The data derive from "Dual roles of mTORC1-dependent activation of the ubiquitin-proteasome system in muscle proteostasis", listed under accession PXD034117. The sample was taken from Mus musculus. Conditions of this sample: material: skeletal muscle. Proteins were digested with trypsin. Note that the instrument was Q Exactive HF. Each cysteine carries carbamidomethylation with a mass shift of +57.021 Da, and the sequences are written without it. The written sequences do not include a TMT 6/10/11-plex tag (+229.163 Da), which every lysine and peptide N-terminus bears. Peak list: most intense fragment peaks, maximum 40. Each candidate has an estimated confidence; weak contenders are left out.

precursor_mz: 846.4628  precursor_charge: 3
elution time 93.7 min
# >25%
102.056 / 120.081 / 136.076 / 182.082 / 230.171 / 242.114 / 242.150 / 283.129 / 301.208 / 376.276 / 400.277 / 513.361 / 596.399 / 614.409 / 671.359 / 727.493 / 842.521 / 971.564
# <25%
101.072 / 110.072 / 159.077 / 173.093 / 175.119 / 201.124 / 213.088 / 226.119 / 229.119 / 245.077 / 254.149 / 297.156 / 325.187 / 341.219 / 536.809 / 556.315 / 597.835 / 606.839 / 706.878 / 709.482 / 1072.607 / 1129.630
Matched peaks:
ion	m/z
y1 +Y	182.082
y2 +T	283.129
b1 +A	301.208
b2 +V	400.277
b3 +L	513.361
b4 +T	614.409
b5 +I	727.493
b6 +D	842.521
b7 +E	971.564
b8 +T	1072.607
b9 +G	1129.630
b4-H2O	596.399
b5-H2O	709.482
TG internal	159.077
AT internal	173.093
TV internal	201.124
ID internal	229.119
LQ internal	242.150
DE internal	245.077
VLQ internal	341.219
imm(Q)	101.072
imm(E)	102.056
imm(Y)	136.076
cleaved tag	230.171
Proposed peptide: AVLTIDETGTEAAAATVLQVATY (near certain, 99%)
PTMs: only the fixed ones
Chemical formula: C109[13C]4H186N25[15N]O39
Calculated monoisotopic mass: 2536.3475 Da
Protein: Alpha-1-antitrypsin 1-4 (Serpina1d, Q00897)
Protein's organism: Mus musculus
Residues the ladder does not order: T10-A21